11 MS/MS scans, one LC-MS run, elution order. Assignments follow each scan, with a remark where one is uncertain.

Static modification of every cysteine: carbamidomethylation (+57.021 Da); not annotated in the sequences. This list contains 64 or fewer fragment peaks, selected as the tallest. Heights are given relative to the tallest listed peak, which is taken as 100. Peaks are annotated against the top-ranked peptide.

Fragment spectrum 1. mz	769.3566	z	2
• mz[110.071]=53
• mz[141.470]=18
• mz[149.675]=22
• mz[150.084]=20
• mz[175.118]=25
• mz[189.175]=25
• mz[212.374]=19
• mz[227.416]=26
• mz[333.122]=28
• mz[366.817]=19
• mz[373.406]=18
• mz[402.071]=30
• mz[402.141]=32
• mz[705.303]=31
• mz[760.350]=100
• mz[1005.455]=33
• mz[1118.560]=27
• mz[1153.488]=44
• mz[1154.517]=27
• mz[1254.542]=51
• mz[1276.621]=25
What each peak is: 1005.455 (y(10)); 1118.560 (y(11)); 1276.621 (y(13)); 333.122 (b(3)); 1153.488 (b(12)); 1254.542 (b(13)); 402.141 (b(4)-H2O); 760.350 (prec-H2O++); 110.071 (immonium H)
Candidate sequences:
1. CTASLGGANLGETHK plus a sodium ion in place of a proton (+21.982 Da), site not determined	weak

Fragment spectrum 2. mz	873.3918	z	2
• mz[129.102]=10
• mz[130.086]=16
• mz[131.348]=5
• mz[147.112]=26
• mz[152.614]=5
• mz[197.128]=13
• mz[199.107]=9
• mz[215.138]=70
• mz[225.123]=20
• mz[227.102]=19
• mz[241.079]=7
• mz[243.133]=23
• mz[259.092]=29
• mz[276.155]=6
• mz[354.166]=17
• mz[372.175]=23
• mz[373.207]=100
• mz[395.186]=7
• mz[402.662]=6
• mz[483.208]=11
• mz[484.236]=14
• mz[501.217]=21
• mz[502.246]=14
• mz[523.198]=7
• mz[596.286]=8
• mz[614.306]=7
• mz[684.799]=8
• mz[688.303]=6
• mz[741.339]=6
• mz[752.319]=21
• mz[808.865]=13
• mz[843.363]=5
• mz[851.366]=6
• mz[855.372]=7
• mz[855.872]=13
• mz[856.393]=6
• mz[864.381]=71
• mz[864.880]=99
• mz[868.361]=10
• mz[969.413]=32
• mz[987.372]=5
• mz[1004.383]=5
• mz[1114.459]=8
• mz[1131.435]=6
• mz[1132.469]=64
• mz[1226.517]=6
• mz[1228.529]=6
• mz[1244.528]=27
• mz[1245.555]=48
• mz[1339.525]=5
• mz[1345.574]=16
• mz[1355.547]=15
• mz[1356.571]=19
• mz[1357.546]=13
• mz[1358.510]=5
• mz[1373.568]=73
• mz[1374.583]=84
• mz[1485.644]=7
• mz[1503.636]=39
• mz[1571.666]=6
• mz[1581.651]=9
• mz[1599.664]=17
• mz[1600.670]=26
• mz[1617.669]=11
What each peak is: 147.112 (y(1)); 276.155 (y(2)); 373.207 (y(3)); 502.246 (y(4)); 868.361 (y(7)); 969.413 (y(8)); 1132.469 (y(9)); 1245.555 (y(10)); 1374.583 (y(11)); 1503.636 (y(12)); 752.319 (y(12)++); 808.865 (y(13)++); 243.133 (b(2)); 372.175 (b(3)); 501.217 (b(4)); 614.306 (b(5)); 1244.528 (b(10)); 1373.568 (b(11)); 1599.664 (b(13)); 129.102 (y(1)-H2O); 130.086 (y(1)-NH3); 484.236 (y(4)-H2O); 1114.459 (y(9)-H2O); 1228.529 (y(10)-NH3); 1485.644 (y(12)-H2O); 225.123 (b(2)-H2O); 354.166 (b(3)-H2O); 483.208 (b(4)-H2O); 596.286 (b(5)-H2O); 1226.517 (b(10)-H2O); 1355.547 (b(11)-H2O); 1581.651 (b(13)-H2O); 215.138 (a(2)); 1345.574 (a(11)); 1571.666 (a(13)); 864.381 (prec-H2O++); 864.880 (prec-NH3++); 199.107 (int. EP-CO); 227.102 (int. EP); 241.079 (int. EE-H2O); 259.092 (int. EE); 1600.670 (b(13) isotope)
Candidate sequences:
1. EIEELYTNTEEPEK + a sodium ion in place of a proton (+21.982 Da) (site open)	strong

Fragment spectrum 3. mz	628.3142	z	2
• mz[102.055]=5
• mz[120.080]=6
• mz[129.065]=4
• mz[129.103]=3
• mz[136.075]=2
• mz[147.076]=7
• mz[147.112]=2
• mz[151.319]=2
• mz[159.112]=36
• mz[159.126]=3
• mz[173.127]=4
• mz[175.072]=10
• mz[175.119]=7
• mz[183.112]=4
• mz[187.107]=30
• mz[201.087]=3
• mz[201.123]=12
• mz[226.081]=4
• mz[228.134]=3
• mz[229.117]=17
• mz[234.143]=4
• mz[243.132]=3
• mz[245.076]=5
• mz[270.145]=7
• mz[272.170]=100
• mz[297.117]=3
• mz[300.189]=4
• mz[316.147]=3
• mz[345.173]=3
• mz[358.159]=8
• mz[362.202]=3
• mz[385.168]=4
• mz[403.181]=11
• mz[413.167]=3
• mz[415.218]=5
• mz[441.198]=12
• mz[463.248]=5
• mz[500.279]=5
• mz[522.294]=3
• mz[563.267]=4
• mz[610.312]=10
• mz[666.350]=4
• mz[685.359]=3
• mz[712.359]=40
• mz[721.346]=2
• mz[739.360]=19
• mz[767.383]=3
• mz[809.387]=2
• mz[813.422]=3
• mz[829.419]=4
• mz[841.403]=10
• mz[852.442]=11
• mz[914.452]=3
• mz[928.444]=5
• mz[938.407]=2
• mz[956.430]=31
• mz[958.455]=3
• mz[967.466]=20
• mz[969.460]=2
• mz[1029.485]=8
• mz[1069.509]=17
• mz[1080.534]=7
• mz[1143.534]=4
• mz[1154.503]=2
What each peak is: 175.119 (y(1)); 272.170 (y(2)); 500.279 (y(4)); 712.359 (y(6)); 841.403 (y(7)); 956.430 (y(8)); 1069.509 (y(9)); 187.107 (b(2)); 300.189 (b(3)); 415.218 (b(4)); 938.407 (y(8)-H2O); 159.112 (a(2)); 201.123 (int. ID-CO); 229.117 (int. ID); 245.076 (int. DE); 358.159 (int. IDE); 441.198 (int. PDLD); 102.055 (immonium E)
Candidate sequences:
1. SVIDEPDLDPR	very strong

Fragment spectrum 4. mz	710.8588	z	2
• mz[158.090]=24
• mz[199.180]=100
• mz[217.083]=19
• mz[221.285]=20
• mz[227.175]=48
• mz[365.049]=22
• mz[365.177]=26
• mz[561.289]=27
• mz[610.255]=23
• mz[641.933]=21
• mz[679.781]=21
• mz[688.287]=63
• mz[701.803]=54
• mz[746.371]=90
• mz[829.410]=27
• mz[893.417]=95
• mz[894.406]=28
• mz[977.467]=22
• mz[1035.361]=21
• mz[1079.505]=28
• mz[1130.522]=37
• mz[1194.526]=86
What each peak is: 561.289 (y(5)); 746.371 (y(7)); 893.417 (y(8)); 1079.505 (y(10)); 1194.526 (y(11)); 227.175 (b(2)); 158.090 (y(1)-NH3); 365.177 (y(7)-NH3++); 829.410 (y(8)-CH4SO); 199.180 (a(2))
Candidate sequences:
1. ILDSVM[+15.9949]GQLDASR	strong

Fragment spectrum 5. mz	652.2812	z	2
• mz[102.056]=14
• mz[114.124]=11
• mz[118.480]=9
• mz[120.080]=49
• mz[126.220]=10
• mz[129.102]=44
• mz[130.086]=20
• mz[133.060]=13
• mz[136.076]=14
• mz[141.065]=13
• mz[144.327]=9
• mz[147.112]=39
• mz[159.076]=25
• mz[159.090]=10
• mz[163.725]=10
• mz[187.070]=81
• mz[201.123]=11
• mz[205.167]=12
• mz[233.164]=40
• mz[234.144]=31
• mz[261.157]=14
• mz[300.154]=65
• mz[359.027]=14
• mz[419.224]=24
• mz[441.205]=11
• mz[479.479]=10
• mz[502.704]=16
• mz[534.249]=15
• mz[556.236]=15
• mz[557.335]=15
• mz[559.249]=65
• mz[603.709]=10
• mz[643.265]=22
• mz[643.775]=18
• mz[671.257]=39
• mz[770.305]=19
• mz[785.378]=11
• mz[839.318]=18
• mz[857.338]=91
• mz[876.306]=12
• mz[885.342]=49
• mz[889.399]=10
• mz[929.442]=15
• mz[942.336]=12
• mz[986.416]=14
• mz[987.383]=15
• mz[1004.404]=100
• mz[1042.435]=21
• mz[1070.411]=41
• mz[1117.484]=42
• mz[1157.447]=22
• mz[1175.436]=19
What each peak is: 147.112 (y(1)); 234.144 (y(2)); 419.224 (y(4)); 534.249 (y(5)); 671.257 (y(6)); 857.338 (y(7)); 1004.404 (y(8)); 502.704 (y(8)++); 1117.484 (y(9)); 559.249 (y(9)++); 187.070 (b(2)); 300.154 (b(3)); 770.305 (b(6)); 885.342 (b(7)); 1070.411 (b(9)); 1157.447 (b(10)); 129.102 (y(1)-H2O); 130.086 (y(1)-NH3); 839.318 (y(7)-H2O); 987.383 (y(8)-NH3); 159.076 (a(2)); 233.164 (int. LF-CO); 261.157 (int. LF); 102.056 (immonium E); 120.080 (immonium F); 159.090 (immonium W)
Candidate sequences:
1. GELFWDDGQSK + a sodium ion in place of a proton (+21.982 Da) (site open)	strong

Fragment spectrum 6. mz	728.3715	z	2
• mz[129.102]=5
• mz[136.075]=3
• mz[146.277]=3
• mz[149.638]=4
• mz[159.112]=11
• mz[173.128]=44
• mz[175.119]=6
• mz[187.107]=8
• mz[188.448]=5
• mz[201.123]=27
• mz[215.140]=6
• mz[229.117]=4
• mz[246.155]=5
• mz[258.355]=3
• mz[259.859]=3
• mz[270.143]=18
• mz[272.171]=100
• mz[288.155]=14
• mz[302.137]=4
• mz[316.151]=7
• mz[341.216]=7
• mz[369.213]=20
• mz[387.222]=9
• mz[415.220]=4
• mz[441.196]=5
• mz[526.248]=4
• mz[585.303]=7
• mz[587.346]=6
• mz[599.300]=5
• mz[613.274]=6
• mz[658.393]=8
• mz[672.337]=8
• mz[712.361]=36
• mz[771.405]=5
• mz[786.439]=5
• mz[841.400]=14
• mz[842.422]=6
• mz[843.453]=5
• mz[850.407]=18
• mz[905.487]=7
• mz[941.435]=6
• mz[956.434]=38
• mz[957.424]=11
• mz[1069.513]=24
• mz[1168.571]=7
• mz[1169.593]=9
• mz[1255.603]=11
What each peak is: 175.119 (y(1)); 272.171 (y(2)); 712.361 (y(6)); 841.400 (y(7)); 956.434 (y(8)); 1069.513 (y(9)); 1168.571 (y(10)); 1255.603 (y(11)); 201.123 (b(2)); 288.155 (b(3)); 387.222 (b(4)); 270.143 (b(3)-H2O); 369.213 (b(4)-H2O); 173.128 (a(2)); 159.112 (int. SV-CO); 187.107 (int. SV); 229.117 (int. ID); 415.220 (int. SVID); 441.196 (int. PDLD)
Candidate sequences:
1. SISVIDEPDLDPR	very strong

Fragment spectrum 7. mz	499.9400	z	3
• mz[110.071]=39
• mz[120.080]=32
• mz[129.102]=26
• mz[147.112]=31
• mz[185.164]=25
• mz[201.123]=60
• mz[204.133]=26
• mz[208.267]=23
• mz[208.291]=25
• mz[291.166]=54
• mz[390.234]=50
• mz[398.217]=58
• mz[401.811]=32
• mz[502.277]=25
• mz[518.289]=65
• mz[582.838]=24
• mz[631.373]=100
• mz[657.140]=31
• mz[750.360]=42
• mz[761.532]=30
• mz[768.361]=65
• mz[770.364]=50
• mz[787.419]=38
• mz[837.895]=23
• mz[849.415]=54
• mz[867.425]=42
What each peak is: 147.112 (y(1)); 204.133 (y(2)); 291.166 (y(3)); 390.234 (y(4)); 518.289 (y(5)); 631.373 (y(6)); 502.277 (y(10)++); 398.217 (b(3)); 768.361 (b(7)); 867.425 (b(8)); 129.102 (y(1)-H2O); 750.360 (b(7)-H2O); 849.415 (b(8)-H2O); 110.071 (immonium H); 120.080 (immonium F)
Candidate sequences:
1. FLHPGESVIQVSGK	very strong

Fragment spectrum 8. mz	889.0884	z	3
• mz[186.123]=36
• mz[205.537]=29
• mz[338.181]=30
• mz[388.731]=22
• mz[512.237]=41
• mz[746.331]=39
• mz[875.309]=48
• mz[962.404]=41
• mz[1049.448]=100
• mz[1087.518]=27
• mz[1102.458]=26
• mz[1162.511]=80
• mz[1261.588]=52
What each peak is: 512.237 (y(4)); 746.331 (y(6)); 962.404 (y(8)); 1162.511 (y(10)); 1261.588 (y(11)); 186.123 (b(2))
Candidate sequences:
1. GKPTLESSSDAMTVVLSTDYAN[+0.9840]SYK	strong

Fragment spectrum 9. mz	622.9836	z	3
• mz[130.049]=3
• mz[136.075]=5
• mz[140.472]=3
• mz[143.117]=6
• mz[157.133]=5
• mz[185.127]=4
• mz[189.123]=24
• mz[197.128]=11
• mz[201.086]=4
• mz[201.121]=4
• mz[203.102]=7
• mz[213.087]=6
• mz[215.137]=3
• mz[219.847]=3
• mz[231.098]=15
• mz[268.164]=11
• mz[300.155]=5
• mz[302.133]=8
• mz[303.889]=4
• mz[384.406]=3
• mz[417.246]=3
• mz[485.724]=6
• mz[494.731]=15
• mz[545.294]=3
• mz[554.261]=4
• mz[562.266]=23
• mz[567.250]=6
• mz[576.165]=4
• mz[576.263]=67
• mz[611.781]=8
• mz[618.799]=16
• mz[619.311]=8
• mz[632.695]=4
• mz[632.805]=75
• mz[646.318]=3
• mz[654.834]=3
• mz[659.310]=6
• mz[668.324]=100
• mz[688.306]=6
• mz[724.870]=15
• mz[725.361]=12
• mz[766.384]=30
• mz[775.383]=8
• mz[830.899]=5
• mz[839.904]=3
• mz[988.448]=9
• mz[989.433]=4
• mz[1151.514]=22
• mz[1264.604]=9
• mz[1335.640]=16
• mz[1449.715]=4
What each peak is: 189.123 (y(2)); 688.306 (b(6)); 988.448 (b(10)); 494.731 (b(10)++); 1151.514 (b(11)); 576.263 (b(11)++); 1264.604 (b(12)); 632.805 (b(12)++); 1335.640 (b(13)); 668.324 (b(13)++); 724.870 (b(14)++); 775.383 (b(15)++); 839.904 (b(16)++); 300.155 (y(3)-H2O); 485.724 (b(10)-H2O++); 567.250 (b(11)-H2O++); 659.310 (b(13)-H2O++); 766.384 (b(15)-H2O++); 830.899 (b(16)-H2O++); 201.121 (a(2)); 157.133 (int. LA-CO); 185.127 (int. LA); 197.128 (int. LT-H2O); 201.086 (int. EA); 203.102 (int. TE-CO); 213.087 (int. TE-H2O); 215.137 (int. LT); 231.098 (int. TE); 302.133 (int. TEA); 136.075 (immonium Y)
Candidate sequences:
1. IDQGHHAGTAYLALTEAV	strong

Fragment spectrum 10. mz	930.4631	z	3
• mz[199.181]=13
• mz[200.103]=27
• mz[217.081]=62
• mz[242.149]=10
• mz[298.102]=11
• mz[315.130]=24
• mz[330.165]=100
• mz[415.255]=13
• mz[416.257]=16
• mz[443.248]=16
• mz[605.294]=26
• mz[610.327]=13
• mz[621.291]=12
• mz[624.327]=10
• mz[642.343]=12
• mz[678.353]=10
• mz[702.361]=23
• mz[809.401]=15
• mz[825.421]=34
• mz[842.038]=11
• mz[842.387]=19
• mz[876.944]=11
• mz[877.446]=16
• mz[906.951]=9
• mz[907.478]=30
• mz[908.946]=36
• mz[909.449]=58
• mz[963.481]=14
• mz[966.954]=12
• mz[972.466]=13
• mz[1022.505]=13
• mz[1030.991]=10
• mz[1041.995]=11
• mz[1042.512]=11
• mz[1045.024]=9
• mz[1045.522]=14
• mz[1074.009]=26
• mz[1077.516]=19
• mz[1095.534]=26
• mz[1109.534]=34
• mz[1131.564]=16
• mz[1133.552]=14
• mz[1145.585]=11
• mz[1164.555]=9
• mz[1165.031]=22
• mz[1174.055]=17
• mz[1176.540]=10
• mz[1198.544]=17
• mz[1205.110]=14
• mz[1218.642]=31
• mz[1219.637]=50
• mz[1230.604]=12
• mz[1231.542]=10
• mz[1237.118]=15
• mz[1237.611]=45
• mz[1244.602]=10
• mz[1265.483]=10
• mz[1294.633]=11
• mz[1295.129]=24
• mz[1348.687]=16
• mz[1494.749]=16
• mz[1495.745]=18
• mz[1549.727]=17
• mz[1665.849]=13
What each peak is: 605.294 (y(5)); 1198.544 (y(10)); 1549.727 (y(13)); 908.946 (y(16)++); 1074.009 (y(19)++); 1109.534 (y(20)++); 217.081 (b(2)); 330.165 (b(3)); 443.248 (b(4)); 642.343 (b(6)); 972.466 (b(9)); 876.944 (y(16)-CH4SO++); 1164.555 (y(21)-H2O++); 1165.031 (y(21)-NH3++); 624.327 (b(6)-H2O); 415.255 (a(4)); 877.446 (y(16)-CH4SO++ isotope); 909.449 (y(16)++ isotope)
Candidate sequences:
1. SELIQASQDPAVTHLM[+15.9949]GLFEPTEMK with an M+1 precursor	moderate
2. SELIQASQDPAVTHLMGLFEPTEM[+15.9949]K with an M+1 precursor	very weak
Too few site-determining ions to place the modification firmly.

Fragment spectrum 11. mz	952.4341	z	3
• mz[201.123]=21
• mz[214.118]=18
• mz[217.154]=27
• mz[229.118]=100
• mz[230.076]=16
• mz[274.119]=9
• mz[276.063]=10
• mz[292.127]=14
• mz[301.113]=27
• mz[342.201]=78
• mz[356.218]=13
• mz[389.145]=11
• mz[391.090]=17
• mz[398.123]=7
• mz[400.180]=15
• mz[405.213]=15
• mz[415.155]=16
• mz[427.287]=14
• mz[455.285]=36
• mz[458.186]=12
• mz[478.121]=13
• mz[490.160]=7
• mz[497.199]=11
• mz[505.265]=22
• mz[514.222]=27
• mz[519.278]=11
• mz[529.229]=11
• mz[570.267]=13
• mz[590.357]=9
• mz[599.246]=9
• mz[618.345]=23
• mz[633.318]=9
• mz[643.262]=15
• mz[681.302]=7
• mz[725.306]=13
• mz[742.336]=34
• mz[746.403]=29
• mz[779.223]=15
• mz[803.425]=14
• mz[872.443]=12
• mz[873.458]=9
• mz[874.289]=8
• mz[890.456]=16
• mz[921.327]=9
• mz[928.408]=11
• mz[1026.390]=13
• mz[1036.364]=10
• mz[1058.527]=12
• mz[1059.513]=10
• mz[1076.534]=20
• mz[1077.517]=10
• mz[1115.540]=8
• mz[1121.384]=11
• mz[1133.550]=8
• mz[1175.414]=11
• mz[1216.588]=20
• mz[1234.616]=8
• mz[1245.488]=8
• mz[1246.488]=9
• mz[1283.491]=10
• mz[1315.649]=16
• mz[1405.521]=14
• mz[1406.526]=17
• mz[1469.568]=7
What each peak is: 217.154 (y(2)); 229.118 (b(2)); 342.201 (b(3)); 455.285 (b(4)); 618.345 (b(5)); 746.403 (b(6)); 803.425 (b(7)); 890.456 (b(8)); 1076.534 (b(9)); 1133.550 (b(10)); 1234.616 (b(11)); 872.443 (b(8)-H2O); 1058.527 (b(9)-H2O); 1059.513 (b(9)-NH3); 1115.540 (b(10)-H2O); 1216.588 (b(11)-H2O); 1315.649 (b(12)-H2O); 201.123 (a(2)); 427.287 (a(4)); 214.118 (int. NV); 230.076 (int. ND); 274.119 (int. SW); 276.063 (int. CD); 292.127 (int. YQ); 301.113 (int. NDA); 356.218 (int. EIL); 389.145 (int. DSW); 391.090 (int. CDD); 400.180 (int. DANV); 405.213 (int. LYQ); 415.155 (int. NDAN); 458.186 (int. DLND); 478.121 (int. CDDS); 490.160 (int. VCDD); 519.278 (int. EILY)
Candidate sequences:
1. VEILYQGSWGTVCDDSWDLNDANVV	strong

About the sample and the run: Enzyme: trypsin. Which instrument and fragmentation? Q Exactive HF and HCD.